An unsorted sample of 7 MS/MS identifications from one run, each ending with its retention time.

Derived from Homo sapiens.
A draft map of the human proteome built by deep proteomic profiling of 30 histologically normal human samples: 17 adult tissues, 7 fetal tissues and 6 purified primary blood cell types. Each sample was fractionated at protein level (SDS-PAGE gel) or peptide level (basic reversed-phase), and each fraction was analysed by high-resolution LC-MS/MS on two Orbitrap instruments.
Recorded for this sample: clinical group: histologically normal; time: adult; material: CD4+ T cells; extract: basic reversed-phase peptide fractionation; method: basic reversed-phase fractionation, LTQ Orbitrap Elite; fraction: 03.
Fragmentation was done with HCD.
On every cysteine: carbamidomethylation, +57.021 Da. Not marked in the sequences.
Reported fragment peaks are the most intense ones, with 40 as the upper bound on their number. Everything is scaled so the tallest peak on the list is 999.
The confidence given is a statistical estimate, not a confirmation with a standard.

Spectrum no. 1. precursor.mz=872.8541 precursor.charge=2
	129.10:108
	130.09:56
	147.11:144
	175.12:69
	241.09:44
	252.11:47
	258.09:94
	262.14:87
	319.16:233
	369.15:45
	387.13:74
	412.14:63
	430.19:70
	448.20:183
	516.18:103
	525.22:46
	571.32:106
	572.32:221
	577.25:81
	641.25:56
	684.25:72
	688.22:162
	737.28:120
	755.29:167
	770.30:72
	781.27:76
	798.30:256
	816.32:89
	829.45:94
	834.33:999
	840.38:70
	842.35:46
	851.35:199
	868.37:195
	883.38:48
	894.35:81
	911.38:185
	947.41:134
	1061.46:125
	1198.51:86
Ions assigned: 129.10 (y1-H2O+), 130.09 (y1-NH3+), 147.11 (y1+), 241.09 (b3-H2O+), 252.11 (internal-HN), 258.09 (internal-PC), 262.14 (y2+), 319.16 (y3+), 369.15 (b4-H2O+), 387.13 (internal-PCE), 412.14 (internal-CHN), 430.19 (y4-H2O+), 448.20 (y4+), 516.18 (internal-PCEE), 525.22 (internal-CHNI), 577.25 (y5+), 684.25 (b6+), 688.22 (internal-PCEEGD), 737.28 (y6+), 770.30 (a7+), 781.27 (b7-NH3+), 798.30 (b7+), 816.32 (y7-H2O+), 834.33 (y7+), 883.38 (a8+), 894.35 (b8-NH3+), 911.38 (b8+), 947.41 (y8+), 1061.46 (y9+), 1198.51 (y10+)
Call: [Carbamyl]-GTGQCHNIPCEEGDK, probability 0.99
RT: 20.1 min

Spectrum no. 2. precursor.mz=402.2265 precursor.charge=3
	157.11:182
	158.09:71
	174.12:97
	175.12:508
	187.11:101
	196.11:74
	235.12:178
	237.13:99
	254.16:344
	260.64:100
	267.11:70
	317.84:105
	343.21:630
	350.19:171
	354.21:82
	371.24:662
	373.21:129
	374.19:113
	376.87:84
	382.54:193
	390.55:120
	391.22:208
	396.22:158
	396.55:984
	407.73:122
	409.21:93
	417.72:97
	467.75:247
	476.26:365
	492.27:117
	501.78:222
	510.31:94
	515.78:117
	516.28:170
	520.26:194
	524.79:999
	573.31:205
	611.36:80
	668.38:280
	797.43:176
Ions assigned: 157.11 (y1-H2O+), 158.09 (y1-NH3+), 175.12 (y1+), 187.11 (b3-H2O++), 196.11 (b3++), 235.12 (internal-PH), 237.13 (b2-NH3+), 254.16 (b2+), 260.64 (b4++), 267.11 (internal-HE), 317.84 (y8+++), 343.21 (y6++), 350.19 (y9+++), 354.21 (y3-NH3+), 371.24 (y3+), 373.21 (b3-H2O+), 374.19 (b3-NH3+), 391.22 (b3+), 396.22 (prec-H2O+++), 396.55 (prec-NH3+++), 407.73 (y7++), 409.21 (b7-NH3++), 417.72 (b7++), 467.75 (y8-NH3++), 476.26 (y8++), 492.27 (a4+), 510.31 (y4-NH3+), 515.78 (b9++), 516.28 (y9-NH3++), 520.26 (b4+), 524.79 (y9++), 611.36 (y5-NH3+), 668.38 (y6-NH3+), 797.43 (y7-NH3+)
Call: RPHEGTRPVR, probability 0.99
RT: 10.1 min

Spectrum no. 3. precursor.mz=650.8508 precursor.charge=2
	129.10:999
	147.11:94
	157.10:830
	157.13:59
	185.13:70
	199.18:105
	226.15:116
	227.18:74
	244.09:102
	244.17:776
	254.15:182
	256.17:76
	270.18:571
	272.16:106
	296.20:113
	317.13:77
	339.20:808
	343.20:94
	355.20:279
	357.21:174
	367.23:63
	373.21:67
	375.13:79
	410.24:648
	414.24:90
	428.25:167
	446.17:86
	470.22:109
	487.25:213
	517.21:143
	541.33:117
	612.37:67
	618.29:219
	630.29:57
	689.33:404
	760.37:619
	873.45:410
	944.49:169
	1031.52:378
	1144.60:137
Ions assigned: 129.10 (a1+), 147.11 (y1+), 157.10 (b1+), 157.13 (internal-AI-CO), 185.13 (internal-AI), 226.15 (y2-H2O+), 244.09 (internal-NE), 244.17 (y2+), 254.15 (internal-LSA-H2O), 256.17 (internal-AIA), 270.18 (b2+), 272.16 (internal-LSA), 317.13 (internal-AMN), 339.20 (b3-H2O+), 343.20 (internal-SAIA), 355.20 (y3-H2O+), 357.21 (b3+), 373.21 (y3+), 375.13 (internal-MNE), 410.24 (b4-H2O+), 428.25 (b4+), 446.17 (internal-AMNE), 470.22 (y4-NH3+), 487.25 (y4+), 541.33 (b5+), 612.37 (b6+), 618.29 (y5+), 689.33 (y6+), 760.37 (y7+), 873.45 (y8+), 944.49 (y9+), 1031.52 (y10+), 1144.60 (y11+)
Call: [Carbamyl]-ILSAIAAMNEPK, probability 0.99
RT: 78.9 min

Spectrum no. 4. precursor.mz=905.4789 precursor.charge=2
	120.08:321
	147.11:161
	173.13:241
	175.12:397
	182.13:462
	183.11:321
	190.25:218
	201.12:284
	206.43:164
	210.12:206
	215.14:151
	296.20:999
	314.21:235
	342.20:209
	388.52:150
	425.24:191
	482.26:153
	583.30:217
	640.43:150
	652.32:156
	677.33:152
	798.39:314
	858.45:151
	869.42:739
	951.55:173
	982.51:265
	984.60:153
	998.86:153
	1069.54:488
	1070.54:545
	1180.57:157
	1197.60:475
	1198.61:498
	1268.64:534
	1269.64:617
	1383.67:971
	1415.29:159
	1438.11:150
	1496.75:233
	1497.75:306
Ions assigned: 120.08 (imm(F)), 173.13 (a2+), 175.12 (y1+), 183.11 (b2-H2O+), 201.12 (b2+), 215.14 (internal-TL), 296.20 (b3-H2O+), 314.21 (b3+), 342.20 (internal-LLD), 583.30 (y4+), 652.32 (y5-H2O+), 798.39 (y6+), 869.42 (y7+), 982.51 (y8+), 1069.54 (y9+), 1070.54 (y9+ M+1), 1180.57 (y10-NH3+), 1197.60 (y10+), 1198.61 (y10+ M+1), 1268.64 (y11+), 1269.64 (y11+ M+1), 1383.67 (y12+), 1496.75 (y13+), 1497.75 (y13+ M+1)
Call: VTLLDAQSLAQSFFNR, probability 0.99
RT: 75.1 min

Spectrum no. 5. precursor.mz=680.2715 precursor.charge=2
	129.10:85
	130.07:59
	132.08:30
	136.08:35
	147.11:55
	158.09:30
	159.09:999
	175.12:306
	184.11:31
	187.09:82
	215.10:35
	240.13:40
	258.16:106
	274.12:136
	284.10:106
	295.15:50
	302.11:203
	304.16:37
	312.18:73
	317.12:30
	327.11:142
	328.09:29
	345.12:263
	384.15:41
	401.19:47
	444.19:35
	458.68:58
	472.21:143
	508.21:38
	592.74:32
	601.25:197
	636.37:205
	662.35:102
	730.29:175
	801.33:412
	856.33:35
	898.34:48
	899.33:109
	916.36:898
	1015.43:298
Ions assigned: 158.09 (y1-NH3+), 159.09 (imm(W)), 175.12 (y1+), 215.10 (internal-VD), 295.15 (y2-NH3+), 312.18 (y2+), 317.12 (a2+), 327.11 (b2-H2O+), 345.12 (b2+), 444.19 (b3+), 458.68 (y7++), 472.21 (y3+), 508.21 (y8++), 592.74 (y9-NH3++), 601.25 (y4+), 730.29 (y5+), 801.33 (y6+), 898.34 (y7-H2O+), 899.33 (y7-NH3+), 916.36 (y7+), 1015.43 (y8+)
Call: [Carbamyl]-DWVDAEECHR, probability 0.99
RT: 40.3 min

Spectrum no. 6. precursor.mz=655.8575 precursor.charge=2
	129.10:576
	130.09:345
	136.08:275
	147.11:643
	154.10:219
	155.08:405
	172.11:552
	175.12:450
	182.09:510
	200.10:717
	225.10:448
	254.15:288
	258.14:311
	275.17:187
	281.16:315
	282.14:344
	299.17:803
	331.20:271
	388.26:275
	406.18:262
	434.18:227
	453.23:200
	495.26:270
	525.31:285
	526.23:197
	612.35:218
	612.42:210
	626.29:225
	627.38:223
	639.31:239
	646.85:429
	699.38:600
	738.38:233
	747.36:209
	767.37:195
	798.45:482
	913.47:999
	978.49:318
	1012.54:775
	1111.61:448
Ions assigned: 129.10 (y1-H2O+), 130.09 (y1-NH3+), 147.11 (y1+), 172.11 (a2+), 182.09 (b2-H2O+), 200.10 (b2+), 225.10 (internal-SH), 258.14 (y2-NH3+), 275.17 (y2+), 281.16 (b3-H2O+), 282.14 (b3-NH3+), 299.17 (b3+), 388.26 (y3+), 453.23 (b9-H2O++), 495.26 (b5-H2O+), 525.31 (y4+), 612.35 (y5+), 646.85 (prec-H2O++), 798.45 (y7+), 913.47 (y8+), 1012.54 (y9+), 1111.61 (y10+)
Call: QAVVDVSSHLQK, probability 0.99
RT: 27.0 min

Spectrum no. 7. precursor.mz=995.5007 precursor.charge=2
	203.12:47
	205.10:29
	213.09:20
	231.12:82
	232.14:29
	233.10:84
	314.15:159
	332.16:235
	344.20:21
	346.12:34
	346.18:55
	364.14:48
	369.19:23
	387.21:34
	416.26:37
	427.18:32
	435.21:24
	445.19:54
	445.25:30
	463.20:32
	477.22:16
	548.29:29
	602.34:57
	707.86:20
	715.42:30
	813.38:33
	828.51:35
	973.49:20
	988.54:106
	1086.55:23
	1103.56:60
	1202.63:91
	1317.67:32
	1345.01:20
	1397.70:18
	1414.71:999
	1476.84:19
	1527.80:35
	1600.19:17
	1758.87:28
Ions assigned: 203.12 (a2+), 205.10 (internal-MT-CO), 213.09 (internal-PD), 231.12 (b2+), 232.14 (y2+), 233.10 (internal-MT), 314.15 (b3-H2O+), 332.16 (b3+), 346.12 (internal-MTM-H2O), 346.18 (internal-TMI), 364.14 (internal-MTM), 387.21 (internal-CLL), 416.26 (y4+), 427.18 (internal-PDVD), 435.21 (a4+), 445.19 (b4-H2O+), 463.20 (b4+), 477.22 (internal-MTMI), 602.34 (y5+), 707.86 (y12++), 715.42 (y6+), 828.51 (y7+), 988.54 (y8+), 1086.55 (y9-NH3+), 1103.56 (y9+), 1202.63 (y10+), 1414.71 (y12+), 1527.80 (y13+), 1758.87 (b15+)
Call: VMTMIPDVDCLLWAIGR, probability 0.99
RT: 80.4 min